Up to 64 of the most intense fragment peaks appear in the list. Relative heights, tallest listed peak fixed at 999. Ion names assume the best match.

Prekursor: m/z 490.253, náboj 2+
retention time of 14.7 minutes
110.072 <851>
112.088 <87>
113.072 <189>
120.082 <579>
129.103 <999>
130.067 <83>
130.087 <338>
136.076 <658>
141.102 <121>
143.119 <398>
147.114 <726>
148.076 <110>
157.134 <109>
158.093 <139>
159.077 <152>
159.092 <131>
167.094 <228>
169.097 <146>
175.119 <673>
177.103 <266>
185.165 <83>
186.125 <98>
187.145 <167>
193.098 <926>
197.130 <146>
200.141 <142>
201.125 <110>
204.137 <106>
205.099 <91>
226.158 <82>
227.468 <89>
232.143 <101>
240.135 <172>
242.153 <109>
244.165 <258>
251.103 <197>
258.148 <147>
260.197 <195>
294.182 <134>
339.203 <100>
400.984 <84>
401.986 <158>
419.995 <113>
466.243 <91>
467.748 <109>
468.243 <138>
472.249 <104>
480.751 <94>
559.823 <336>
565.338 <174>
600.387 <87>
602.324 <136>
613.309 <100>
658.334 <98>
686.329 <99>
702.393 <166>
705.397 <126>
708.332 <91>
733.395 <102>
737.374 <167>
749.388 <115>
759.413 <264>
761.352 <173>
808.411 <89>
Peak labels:
ion	m/z
y1	147.11
y2	294.18
y5	565.34
y6	702.39
y7	759.41
b6	686.33
y1-H2O	129.10
y1-NH3	130.09
a1	193.10
a6	658.33
Imm-H	110.07
Imm-F	120.08
Imm-Y	136.08
Top candidate: (+57.02)-YGHTGLFK, favoured
Precursor neutral mass: 978.491 Da

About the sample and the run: Protein digestion was performed with trypsin. Spectra were acquired by HCD fragmentation; the instrument was Q Exactive HF.